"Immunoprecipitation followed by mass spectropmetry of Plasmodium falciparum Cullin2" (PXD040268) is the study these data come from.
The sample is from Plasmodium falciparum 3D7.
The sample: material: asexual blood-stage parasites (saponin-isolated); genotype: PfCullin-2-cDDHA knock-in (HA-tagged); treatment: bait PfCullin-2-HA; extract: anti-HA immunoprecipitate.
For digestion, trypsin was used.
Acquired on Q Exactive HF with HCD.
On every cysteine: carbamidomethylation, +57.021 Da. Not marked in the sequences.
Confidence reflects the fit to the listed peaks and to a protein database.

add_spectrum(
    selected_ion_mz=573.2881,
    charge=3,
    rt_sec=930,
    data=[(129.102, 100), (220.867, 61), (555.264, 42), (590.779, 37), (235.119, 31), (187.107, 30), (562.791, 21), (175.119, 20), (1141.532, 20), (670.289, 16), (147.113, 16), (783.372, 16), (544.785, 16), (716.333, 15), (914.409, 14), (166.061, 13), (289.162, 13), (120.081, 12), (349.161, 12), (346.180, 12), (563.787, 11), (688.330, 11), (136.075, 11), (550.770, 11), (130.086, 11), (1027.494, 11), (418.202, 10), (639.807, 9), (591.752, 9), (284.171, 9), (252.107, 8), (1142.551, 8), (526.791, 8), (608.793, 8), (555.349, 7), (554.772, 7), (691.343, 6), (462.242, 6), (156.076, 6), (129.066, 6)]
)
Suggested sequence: DVKPHNIMIDHENR (confidence 99%)
Modified residues: none; Elemental formula: C72H116N24O23S; Calculated monoisotopic mass: 1716.8366 Da; Precursor mass error: +3.4 ppm; Explained intensity: 36%; Backbone bonds with an ion: 11 of 13; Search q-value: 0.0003; Protein: non-specific serine/threonine protein kinase (PF3D7_1108400, Q8IIR9); Protein positions: 160-173; Taxon: Plasmodium falciparum; Residues whose order the peaks leave open: D1-K3
Annotated peaks:
175.12: y1 +R
289.16: y2 +N
418.20: y3 +E
555.26: y4 +H
670.29: y5 +D
783.37: y6 +I
914.41: y7 +M
1027.49: y8 +I
1141.53: y9 +N
639.81: y10^2+ +H
688.33: y11^2+ +P
691.34: b6
346.18: b6^2+
187.11: a2
349.16: int. PHN
462.24: int. PHNI